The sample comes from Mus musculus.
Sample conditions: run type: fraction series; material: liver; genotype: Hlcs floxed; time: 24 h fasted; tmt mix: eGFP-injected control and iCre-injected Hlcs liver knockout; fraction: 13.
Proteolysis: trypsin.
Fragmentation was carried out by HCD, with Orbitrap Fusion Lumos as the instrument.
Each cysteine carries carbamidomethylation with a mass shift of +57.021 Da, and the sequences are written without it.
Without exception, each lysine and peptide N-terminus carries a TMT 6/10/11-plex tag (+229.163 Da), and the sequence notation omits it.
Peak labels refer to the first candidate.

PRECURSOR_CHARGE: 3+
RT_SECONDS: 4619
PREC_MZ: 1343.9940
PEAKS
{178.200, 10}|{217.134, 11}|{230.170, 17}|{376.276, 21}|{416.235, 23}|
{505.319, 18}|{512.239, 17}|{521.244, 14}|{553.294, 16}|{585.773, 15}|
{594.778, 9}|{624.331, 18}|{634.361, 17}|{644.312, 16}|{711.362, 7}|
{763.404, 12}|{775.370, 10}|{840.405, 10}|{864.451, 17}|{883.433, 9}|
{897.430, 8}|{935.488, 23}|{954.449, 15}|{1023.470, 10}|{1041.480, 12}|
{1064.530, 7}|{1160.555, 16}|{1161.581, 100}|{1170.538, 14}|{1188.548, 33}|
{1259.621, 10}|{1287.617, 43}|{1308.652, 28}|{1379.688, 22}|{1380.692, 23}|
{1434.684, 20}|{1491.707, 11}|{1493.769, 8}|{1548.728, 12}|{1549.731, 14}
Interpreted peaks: {"1161.581": "y8", "1287.617": "b10", "1188.548": "b9", "1308.652": "y9", "416.235": "b2", "1380.692": "y10 13C", "935.488": "y6", "1379.688": "y10", "376.276": "y1", "1434.684": "b11", "505.319": "y2", "624.331": "b4", "230.170": "cleaved tag", "864.451": "y5", "512.239": "b8-H2O++", "634.361": "y3", "1160.555": "a9", "644.312": "b10++", "553.294": "b3", "954.449": "b7", "585.773": "b9-H2O++", "1170.538": "b9-H2O", "1549.731": "b13 13C", "521.244": "b8++", "1548.728": "b13", "1041.480": "b8", "763.404": "y4", "1491.707": "b12", "840.405": "b6", "1259.621": "a10", "1023.470": "b8-H2O", "594.778": "b9++", "711.362": "b5", "1064.530": "y7"}
Likeliest peptide: ADHASENSFVFGGPFLTDESSLLAFPEATEEEK - 99%
Mods: only the fixed ones | Formula: C175[13C]8H271N39[15N]2O61 | Monoisotopic mass: 4028.9573 Da | Mass error: +0.7 ppm | Explained intensity: 92% | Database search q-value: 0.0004 | Residues whose order the peaks leave open: A1-D2, P14-L23